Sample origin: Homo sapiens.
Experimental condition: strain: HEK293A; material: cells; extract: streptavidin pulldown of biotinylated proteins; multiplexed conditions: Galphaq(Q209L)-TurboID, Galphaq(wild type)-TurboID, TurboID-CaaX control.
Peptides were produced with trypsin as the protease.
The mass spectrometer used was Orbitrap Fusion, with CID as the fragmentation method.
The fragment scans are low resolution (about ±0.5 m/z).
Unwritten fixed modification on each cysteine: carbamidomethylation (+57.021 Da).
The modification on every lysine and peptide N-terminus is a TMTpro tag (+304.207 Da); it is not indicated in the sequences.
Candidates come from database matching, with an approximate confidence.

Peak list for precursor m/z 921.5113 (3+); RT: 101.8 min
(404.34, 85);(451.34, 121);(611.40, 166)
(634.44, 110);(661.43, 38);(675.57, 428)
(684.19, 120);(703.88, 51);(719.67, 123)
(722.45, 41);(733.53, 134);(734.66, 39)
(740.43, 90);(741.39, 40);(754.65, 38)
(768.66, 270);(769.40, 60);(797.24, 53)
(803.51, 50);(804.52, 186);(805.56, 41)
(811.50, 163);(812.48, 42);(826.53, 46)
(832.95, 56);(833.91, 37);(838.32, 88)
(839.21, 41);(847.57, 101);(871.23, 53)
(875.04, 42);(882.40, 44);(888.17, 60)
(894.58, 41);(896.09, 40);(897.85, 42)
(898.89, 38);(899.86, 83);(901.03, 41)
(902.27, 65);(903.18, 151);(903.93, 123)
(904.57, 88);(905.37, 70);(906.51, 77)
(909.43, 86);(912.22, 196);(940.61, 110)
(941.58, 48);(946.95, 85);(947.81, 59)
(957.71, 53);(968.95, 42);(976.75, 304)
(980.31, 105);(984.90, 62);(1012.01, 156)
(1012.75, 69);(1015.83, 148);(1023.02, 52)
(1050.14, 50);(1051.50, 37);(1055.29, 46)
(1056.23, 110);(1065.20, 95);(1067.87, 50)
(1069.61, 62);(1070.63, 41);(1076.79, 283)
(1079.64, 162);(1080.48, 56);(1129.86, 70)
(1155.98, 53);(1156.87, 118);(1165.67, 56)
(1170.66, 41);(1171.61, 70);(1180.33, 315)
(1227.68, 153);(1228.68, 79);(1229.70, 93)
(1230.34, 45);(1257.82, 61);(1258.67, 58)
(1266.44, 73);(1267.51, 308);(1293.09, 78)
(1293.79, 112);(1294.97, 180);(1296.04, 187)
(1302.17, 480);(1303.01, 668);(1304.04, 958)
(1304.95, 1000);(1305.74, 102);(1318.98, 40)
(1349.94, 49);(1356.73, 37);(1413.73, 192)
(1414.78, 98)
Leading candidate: VTEVALKGEGTEEAECK
Probability correct: 99%
Lower-ranked matches: none
Modified residues: only the fixed ones; Chemical formula: C100[13C]21H203N23[15N]6O40S; Calculated mass: 2761.4989 Da; Precursor error: +4.7 ppm; Share of listed intensity explained: 41%; Cleavages seen: 15 of 16; From protein: A-kinase anchor protein 12 (AKAP12, Q02952); Position in protein: 1299-1315; Measured neutral mass: 2761.512 Da
Peak identities: b1 = 404.34, y1 = 451.34, y2 = 611.40, b3 = 634.44, b7^2 = 675.57, y3-H2O = 722.45, b4 = 733.53, b4 iso1 = 734.66, y3 = 740.43, y3 iso1 = 741.39, b9^2 = 768.66, b10^2 = 797.24, b5 = 804.52, b5 iso1 = 805.56, y4 = 811.50, y4 iso1 = 812.48, b11^2 = 847.57, b12-H2O^2 = 903.18, b12^2 = 912.22, y5 = 940.61, y5 iso1 = 941.58, b13^2 = 976.75, y12^2 = 980.31, b14^2 = 1012.01, y13^2 = 1015.83, y14-H2O^2 = 1056.23, y14^2 = 1065.20, y6 = 1069.61, y6 iso1 = 1070.63, b15^2 = 1076.79, y15^2 = 1129.86, b16^2 = 1156.87, y7 = 1170.66, y16^2 = 1180.33, y8 = 1227.68, y8 iso1 = 1228.68, b7 = 1349.94, y9 = 1356.73, y10 = 1413.73, y10 iso1 = 1414.78